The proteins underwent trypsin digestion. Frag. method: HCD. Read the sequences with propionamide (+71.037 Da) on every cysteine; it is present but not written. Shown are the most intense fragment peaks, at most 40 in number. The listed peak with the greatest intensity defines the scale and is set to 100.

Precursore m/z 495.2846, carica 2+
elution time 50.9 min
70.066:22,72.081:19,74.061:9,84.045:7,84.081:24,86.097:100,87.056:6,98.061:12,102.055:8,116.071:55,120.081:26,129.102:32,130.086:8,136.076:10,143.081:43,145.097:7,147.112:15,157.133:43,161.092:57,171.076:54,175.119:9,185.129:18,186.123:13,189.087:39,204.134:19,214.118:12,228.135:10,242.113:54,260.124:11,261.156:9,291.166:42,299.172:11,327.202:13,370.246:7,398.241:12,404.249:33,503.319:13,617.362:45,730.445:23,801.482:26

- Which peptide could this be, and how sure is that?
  {"STALNVLSGK": "99%"}

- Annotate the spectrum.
  immonium V = 72.081 | immonium T = 74.061 | immonium K-NH3 = 84.081 | immonium L/I = 86.097 | immonium N = 87.056 | y1-H2O = 129.102 | y1-NH3 = 130.086 | y1 = 147.112 | internal AL-CO = 157.133 | a2 = 161.092 | b2-H2O = 171.076 | internal AL = 185.129 | y2-H2O = 186.123 | b2 = 189.087 | y2 = 204.134 | internal NV = 214.118 | internal LN = 228.135 | b3-H2O = 242.113 | b3 = 260.124 | y3 = 291.166 | internal ALN = 299.172 | internal LNV = 327.202 | internal ALNV = 398.241 | y4 = 404.249 | y5 = 503.319 | y6 = 617.362 | y7 = 730.445 | y8 = 801.482

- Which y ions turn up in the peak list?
  y1, y2, y3, y4, y5, y6, y7 and y8.

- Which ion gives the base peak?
  At m/z 86.097 the ion is immonium L/I, which denotes the immonium ion of leucine or isoleucine.

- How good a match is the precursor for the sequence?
  m/z calculated: 495.2849. Resulting error: -0.7 ppm.